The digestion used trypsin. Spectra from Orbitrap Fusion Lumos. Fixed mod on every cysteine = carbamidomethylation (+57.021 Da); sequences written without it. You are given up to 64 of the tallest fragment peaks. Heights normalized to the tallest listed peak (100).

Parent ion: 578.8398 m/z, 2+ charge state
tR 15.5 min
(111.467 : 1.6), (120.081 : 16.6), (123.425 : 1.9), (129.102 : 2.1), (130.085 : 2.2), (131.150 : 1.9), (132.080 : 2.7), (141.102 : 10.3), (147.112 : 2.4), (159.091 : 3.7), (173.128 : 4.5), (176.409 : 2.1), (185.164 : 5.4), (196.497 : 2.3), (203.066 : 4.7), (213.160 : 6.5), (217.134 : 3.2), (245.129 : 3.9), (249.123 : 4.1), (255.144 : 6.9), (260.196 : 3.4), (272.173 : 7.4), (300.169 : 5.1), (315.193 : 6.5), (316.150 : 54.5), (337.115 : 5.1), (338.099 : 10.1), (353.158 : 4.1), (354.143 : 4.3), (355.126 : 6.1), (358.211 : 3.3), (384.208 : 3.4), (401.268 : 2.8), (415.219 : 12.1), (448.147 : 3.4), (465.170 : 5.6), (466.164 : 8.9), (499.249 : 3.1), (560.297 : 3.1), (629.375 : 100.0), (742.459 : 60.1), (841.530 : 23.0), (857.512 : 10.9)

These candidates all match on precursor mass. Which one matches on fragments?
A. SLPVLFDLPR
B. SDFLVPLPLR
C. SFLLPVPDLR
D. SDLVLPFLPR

It is D, SDLVLPFLPR. How many b and y ions does each candidate match? 1 for A, 1 for B, 0 for C and 8 for D.

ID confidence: confident, 99%
Peaks accounted for: immonium F 120.081, LV-CO internal 185.164, b2 203.066, LV internal 213.160, PF-CO internal 217.134, PF internal 245.129, y2-NH3 255.144, y2 272.173, y5++ 315.193, b3 316.150, LPF internal 358.211, b4 415.219, y5 629.375, y6 742.459, y7 841.530